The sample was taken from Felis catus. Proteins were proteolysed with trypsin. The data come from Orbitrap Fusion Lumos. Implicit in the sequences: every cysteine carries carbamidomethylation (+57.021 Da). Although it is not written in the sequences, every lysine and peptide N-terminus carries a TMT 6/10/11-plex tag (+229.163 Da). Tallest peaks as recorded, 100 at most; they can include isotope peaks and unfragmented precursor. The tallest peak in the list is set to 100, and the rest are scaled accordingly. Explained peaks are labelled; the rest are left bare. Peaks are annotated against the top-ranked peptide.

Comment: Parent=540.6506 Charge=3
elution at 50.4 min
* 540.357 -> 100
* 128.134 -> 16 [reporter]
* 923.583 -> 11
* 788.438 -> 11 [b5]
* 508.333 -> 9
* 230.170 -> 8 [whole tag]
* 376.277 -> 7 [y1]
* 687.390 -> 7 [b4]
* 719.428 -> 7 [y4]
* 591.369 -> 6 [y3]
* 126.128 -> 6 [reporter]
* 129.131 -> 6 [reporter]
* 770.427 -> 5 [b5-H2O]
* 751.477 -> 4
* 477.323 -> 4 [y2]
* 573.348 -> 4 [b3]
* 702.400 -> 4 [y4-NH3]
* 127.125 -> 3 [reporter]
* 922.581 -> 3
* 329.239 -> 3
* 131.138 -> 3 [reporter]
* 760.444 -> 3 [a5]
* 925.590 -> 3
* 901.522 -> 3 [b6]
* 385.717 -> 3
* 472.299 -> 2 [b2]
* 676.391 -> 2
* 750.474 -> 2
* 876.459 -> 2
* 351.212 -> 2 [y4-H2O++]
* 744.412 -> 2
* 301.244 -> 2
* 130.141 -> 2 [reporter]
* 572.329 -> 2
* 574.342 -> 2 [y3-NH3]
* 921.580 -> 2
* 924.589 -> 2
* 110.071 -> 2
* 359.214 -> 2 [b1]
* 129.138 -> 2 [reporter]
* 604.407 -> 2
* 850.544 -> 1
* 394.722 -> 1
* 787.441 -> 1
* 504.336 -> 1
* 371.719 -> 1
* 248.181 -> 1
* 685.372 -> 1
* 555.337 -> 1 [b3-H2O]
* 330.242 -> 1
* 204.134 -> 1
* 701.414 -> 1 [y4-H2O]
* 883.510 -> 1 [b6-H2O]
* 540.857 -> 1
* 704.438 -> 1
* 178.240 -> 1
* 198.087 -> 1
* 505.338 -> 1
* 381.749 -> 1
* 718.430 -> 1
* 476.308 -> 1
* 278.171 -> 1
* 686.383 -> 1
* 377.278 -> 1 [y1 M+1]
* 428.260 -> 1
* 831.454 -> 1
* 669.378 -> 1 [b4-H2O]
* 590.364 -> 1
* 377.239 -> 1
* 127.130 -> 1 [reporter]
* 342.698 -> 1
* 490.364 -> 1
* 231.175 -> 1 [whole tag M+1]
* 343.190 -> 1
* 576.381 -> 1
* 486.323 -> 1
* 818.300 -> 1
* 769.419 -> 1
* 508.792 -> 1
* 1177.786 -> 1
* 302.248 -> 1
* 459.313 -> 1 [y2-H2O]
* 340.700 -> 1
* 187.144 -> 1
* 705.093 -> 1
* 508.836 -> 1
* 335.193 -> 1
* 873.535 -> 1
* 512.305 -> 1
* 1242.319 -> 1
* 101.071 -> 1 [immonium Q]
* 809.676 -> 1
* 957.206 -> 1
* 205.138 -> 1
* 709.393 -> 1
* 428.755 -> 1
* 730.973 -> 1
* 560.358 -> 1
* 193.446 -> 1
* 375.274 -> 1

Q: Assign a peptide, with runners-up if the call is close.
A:
* ELTNTLQNTK: 99%

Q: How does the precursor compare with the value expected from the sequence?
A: The m/z should be 540.6505 in theory, so the error is +0.2 ppm.